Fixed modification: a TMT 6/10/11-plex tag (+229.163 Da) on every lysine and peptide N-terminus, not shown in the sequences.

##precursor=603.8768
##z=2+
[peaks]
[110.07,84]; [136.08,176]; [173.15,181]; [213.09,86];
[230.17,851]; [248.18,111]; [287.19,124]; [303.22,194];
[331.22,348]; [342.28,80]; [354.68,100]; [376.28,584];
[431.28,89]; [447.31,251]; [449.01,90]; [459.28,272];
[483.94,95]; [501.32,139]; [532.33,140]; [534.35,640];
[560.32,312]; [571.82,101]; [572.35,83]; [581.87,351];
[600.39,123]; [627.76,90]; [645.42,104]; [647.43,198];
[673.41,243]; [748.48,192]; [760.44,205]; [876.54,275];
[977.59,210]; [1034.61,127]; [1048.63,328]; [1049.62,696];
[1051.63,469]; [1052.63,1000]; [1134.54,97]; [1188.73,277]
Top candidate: TQTISAK (near certain, 99%)
Modifications: only the fixed ones
Chemical formula: C47[13C]8H97N11[15N]2O16
Precursor mass error: +0.4 ppm
Matched intensity: 47%
Bonds covered: 6 of 6
Precursor neutral mass: 1205.739 Da
Residues whose order the peaks leave open: none
Fragment ions: 230.17: whole tag, 303.22: a1, 331.22: b1, 376.28: y1, 431.28: a2, 447.31: y2, 459.28: b2, 532.33: a3, 534.35: y3, 560.32: b3, 647.43: y4, 673.41: b4, 748.48: y5, 760.44: b5, 876.54: y6

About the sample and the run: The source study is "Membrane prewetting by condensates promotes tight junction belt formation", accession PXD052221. Sample species: Canis lupus familiaris. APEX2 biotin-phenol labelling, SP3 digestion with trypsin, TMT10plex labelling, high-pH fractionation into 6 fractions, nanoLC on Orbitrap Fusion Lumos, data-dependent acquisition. The sample: strain: MDCK-II. Proteins were proteolysed with trypsin. Instrument for these spectra: Orbitrap Fusion Lumos.